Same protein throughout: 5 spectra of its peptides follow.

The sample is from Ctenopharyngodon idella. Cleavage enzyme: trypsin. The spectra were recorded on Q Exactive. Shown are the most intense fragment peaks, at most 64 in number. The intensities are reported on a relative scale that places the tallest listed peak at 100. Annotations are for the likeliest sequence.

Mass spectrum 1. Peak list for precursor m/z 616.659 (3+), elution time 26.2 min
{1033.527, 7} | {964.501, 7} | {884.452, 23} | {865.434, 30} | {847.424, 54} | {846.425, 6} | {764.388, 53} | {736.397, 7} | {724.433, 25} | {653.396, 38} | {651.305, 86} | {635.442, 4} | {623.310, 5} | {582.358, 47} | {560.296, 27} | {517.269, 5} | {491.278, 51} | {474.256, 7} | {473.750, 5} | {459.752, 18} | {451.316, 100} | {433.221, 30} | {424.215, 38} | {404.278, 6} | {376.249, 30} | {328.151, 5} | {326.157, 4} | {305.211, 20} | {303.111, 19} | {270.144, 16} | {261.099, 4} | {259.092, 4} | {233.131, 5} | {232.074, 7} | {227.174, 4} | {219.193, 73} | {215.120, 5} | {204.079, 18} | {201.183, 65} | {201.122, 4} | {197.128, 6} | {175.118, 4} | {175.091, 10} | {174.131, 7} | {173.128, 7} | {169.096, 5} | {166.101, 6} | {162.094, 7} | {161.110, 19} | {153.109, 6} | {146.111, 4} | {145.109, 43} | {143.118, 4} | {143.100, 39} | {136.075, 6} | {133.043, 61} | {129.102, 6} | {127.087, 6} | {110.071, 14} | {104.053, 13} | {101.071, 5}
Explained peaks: 451.32 (y1), 582.36 (y2), 653.40 (y3), 724.43 (y4), 884.45 (y5), 376.25 (b1), 491.28 (b2), 651.31 (b3), 764.39 (b4), 865.43 (b5), 964.50 (b6), 847.42 (b5-H2O), 623.31 (a3), 736.40 (a4), 173.13 (internal TV-CO), 201.12 (internal TV), 204.08 (internal C[Carbamidomethyl]A-CO), 232.07 (internal C[Carbamidomethyl]A), 303.11 (internal C[Carbamidomethyl]AA), 104.05 (imm. M), 133.04 (imm. C(cam)), 305.21 (tag ion)
Match: [iTRAQ8plex]-ADC[Carbamidomethyl]ITVC[Carbamidomethyl]AAMK[iTRAQ8plex]
Confidence: 0.99

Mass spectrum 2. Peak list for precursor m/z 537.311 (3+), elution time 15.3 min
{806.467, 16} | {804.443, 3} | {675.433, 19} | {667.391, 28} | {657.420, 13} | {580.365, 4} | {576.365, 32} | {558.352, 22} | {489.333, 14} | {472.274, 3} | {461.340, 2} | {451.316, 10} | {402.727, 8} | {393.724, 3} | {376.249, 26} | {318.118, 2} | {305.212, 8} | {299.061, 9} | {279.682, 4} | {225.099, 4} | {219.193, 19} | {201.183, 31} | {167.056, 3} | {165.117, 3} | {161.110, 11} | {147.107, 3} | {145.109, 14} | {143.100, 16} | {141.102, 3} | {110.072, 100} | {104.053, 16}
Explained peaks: 451.32 (y1), 580.37 (y2), 667.39 (y3), 804.44 (y4), 402.73 (y4 2+), 376.25 (b1), 489.33 (b2), 576.37 (b3), 675.43 (b4), 806.47 (b5), 472.27 (b6 2+), 393.72 (y4-H2O 2+), 558.35 (b3-H2O), 657.42 (b4-H2O), 461.34 (a2), 225.10 (internal HS), 104.05 (imm. M), 110.07 (imm. H), 305.21 (tag ion)
Match: [iTRAQ8plex]-ALSVMHSEK[iTRAQ8plex]
Confidence: 0.99

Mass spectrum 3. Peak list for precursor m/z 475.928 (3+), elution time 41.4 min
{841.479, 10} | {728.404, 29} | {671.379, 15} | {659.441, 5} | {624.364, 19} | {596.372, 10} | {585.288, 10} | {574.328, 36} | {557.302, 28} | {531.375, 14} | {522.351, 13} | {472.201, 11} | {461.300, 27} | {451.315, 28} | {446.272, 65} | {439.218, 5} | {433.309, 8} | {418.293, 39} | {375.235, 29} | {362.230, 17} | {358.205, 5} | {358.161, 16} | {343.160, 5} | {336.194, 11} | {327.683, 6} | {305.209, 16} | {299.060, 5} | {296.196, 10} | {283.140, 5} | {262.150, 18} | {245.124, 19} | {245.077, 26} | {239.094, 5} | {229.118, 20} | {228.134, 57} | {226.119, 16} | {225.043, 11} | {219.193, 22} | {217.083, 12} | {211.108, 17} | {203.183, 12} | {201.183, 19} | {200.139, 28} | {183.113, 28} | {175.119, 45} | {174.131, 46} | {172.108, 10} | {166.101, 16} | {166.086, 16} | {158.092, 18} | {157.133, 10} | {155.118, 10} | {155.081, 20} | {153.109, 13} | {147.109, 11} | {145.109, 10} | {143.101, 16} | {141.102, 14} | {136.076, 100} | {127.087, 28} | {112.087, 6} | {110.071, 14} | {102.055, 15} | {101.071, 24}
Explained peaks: 175.12 (y1), 262.15 (y2), 375.24 (y3), 446.27 (y4), 574.33 (y5), 671.38 (y6), 336.19 (y6 2+), 728.40 (y7), 841.48 (y8), 228.13 (b2), 585.29 (b5), 158.09 (y1-NH3), 245.12 (y2-NH3), 358.21 (y3-NH3), 557.30 (y5-NH3), 327.68 (y6-NH3 2+), 211.11 (b2-NH3), 439.22 (b4-NH3), 200.14 (a2), 283.14 (internal GPQ), 343.16 (internal NID), 358.16 (internal IDE), 472.20 (internal NIDE), 101.07 (imm. Q), 102.06 (imm. E), 112.09 (imm. R-NH3)
Match: LNIDEIGPQALSR
Confidence: 0.99

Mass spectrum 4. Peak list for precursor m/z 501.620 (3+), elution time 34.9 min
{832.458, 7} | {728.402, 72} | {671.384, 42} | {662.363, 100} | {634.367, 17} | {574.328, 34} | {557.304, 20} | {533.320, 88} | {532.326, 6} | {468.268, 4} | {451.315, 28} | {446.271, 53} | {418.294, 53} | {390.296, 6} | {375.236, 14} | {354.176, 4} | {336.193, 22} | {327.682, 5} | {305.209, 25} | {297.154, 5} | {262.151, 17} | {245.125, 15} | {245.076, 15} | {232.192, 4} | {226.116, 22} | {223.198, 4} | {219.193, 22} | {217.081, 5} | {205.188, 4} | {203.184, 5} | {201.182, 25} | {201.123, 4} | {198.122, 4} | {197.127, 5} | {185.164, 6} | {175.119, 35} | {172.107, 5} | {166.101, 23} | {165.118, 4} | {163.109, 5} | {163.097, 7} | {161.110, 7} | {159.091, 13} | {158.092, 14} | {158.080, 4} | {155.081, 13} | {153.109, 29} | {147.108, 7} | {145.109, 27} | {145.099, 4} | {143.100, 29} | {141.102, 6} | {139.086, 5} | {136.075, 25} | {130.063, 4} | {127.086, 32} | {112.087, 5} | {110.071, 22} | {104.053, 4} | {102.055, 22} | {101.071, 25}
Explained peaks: 175.12 (y1), 262.15 (y2), 375.24 (y3), 446.27 (y4), 574.33 (y5), 671.38 (y6), 336.19 (y6 2+), 728.40 (y7), 418.29 (b1), 533.32 (b2), 662.36 (b3), 832.46 (b5), 158.09 (y1-NH3), 245.13 (y2-NH3), 557.30 (y5-NH3), 327.68 (y6-NH3 2+), 390.30 (a1), 634.37 (a3), 127.09 (internal GP-CO), 155.08 (internal GP), 198.12 (internal PQ-CO), 201.12 (internal LS), 217.08 (internal DE-CO), 226.12 (internal PQ), 245.08 (internal DE), 297.15 (internal PQA), 354.18 (internal GPQA), 101.07 (imm. Q), 102.06 (imm. E), 112.09 (imm. R-NH3), 305.21 (tag ion)
Match: [iTRAQ8plex]-IDEIGPQALSR
Confidence: 0.99

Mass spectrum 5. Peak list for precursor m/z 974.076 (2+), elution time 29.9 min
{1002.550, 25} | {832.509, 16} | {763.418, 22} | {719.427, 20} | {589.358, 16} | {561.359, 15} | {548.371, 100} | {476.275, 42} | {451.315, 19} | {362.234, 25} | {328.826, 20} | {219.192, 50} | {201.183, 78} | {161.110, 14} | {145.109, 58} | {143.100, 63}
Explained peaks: 451.32 (y1), 548.37 (y2), 719.43 (y4), 832.51 (y5), 362.23 (b1), 476.28 (b2), 589.36 (b3), 763.42 (b5), 1002.55 (b8), 561.36 (a3)
Match: [iTRAQ8plex]-GNLSSPAAIIGNPK[iTRAQ8plex]
Confidence: 0.99

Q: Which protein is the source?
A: Beta globin (Q8JH87).

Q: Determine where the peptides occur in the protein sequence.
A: LNIDEIGPQALSR (18-30), IDEIGPQALSR (20-30), GNLSSPAAIIGNPK (46-59), ALSVMHSEK (87-95), ADCITVCAAMK (107-117).

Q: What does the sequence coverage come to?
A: 47 of 147 residues; coverage 32%.